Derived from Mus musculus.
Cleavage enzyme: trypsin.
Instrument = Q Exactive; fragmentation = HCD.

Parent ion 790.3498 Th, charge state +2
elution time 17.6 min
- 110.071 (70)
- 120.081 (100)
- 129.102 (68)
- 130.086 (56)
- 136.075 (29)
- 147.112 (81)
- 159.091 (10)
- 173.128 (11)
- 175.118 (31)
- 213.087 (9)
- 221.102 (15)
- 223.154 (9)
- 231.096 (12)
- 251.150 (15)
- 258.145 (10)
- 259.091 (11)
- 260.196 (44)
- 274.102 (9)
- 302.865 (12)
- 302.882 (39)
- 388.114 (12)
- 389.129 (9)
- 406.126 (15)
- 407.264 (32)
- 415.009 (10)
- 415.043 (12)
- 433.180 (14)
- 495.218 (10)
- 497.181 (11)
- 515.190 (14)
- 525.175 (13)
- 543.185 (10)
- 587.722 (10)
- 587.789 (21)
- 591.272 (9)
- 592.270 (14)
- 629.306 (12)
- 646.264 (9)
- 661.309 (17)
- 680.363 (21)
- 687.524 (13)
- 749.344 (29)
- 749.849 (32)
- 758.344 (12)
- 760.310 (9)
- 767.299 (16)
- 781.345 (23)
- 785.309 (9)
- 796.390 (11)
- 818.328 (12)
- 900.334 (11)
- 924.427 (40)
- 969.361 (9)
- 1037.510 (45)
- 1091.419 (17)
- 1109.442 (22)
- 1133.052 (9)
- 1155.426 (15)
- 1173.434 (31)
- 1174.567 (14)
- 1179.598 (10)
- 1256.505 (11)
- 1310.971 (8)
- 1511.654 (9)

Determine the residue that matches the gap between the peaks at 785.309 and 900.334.
The difference is 115.025, which corresponds to aspartate (D), residue mass 115.027.

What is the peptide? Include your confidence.
EEM[Oxidation]HLEDSAN[Deamidated]FIK
Certainty: almost certain

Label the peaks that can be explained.
imm H at 110.07; imm F at 120.08; y1-H2O at 129.10; y1-NH3 at 130.09; y1 at 147.11; int(HL-CO) at 223.15; a2 at 231.10; int(HL) at 251.15; b2 at 259.09; y2 at 260.20; int(DSA) at 274.10; b3-H2O at 388.11; int(DSAN[Deamidated]) at 389.13; b3 at 406.13; y3 at 407.26; int(HLED) at 495.22; a4 at 515.19; b4-H2O at 525.18; b4 at 543.19; y10^2+ at 587.79; b5-CH4SO at 592.27; y11-CH4SO^2+ at 629.31; y11^2+ at 661.31; y6 at 680.36; precursor-CH4SO^2+ at 758.34; b6-H2O at 767.30; precursor-H2O^2+ at 781.35; b6 at 785.31; b7 at 900.33; y8 at 924.43; b8-H2O at 969.36; y9 at 1037.51; b10-H2O at 1155.43; b10 at 1173.43; y10 at 1174.57; b11-CH4SO at 1256.51

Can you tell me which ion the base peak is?
m/z 120.081 corresponds to imm F, i.e. the immonium ion of phenylalanine.

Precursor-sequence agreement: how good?
From the calculated m/z, 790.3509, an error of -1.4 ppm follows.

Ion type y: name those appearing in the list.
y1, y2, y3, y6, y8, y9, y10 and y11.